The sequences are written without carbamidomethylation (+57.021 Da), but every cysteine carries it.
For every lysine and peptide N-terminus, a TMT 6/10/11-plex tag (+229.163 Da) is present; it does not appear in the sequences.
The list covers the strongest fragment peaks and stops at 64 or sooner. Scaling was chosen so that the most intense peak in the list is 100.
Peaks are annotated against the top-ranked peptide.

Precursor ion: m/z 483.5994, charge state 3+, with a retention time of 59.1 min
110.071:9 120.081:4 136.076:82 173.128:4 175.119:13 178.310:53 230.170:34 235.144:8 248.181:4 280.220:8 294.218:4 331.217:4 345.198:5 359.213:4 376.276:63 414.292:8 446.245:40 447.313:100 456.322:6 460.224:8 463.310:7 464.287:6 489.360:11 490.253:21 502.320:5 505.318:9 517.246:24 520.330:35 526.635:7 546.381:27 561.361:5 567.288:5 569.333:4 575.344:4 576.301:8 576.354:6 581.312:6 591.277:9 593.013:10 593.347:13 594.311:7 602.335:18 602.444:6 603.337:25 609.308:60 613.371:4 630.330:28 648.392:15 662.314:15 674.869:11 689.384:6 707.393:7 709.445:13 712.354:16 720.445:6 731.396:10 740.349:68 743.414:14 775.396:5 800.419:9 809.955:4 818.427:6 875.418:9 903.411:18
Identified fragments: 376.276 [y1]; 447.313 [y2]; 546.381 [y3]; 709.445 [y4]; 331.217 [b1]; 446.245 [b2]; 609.308 [b3]; 740.349 [b4]; 903.411 [b5]; 581.312 [a3]; 712.354 [a4]; 875.418 [a5]; 136.076 [immonium Y]; 230.170 [intact tag]
Ranking:
* TDYMYVAK: secure, 99%
PTMs: only the fixed ones
Elemental formula: C61[13C]8H107N11[15N]2O18S
Matched intensity: 51%
Cleavages seen: 7 of 7
Observed mass: 1447.776 Da
Order not shown by the fragments: none
Probable co-eluting peptide: EMIQSLGSK (3+), giving 463.310 [y2]; 490.253 [b2]; 520.330 [y3]; 603.337 [b3]; 720.445 [y5]; 731.396 [b4]; 818.427 [b5]

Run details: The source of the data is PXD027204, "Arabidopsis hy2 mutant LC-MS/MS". Taxon: Arabidopsis thaliana. Sample conditions: strain: Col-4; material: seedlings; genotype: wild type; medium: half-strength Murashige and Skoog, 1% sucrose, agar; fraction: 5. Digestion of the proteins employed trypsin. Peptides were fragmented with HCD and the spectra were recorded on Orbitrap Fusion Lumos.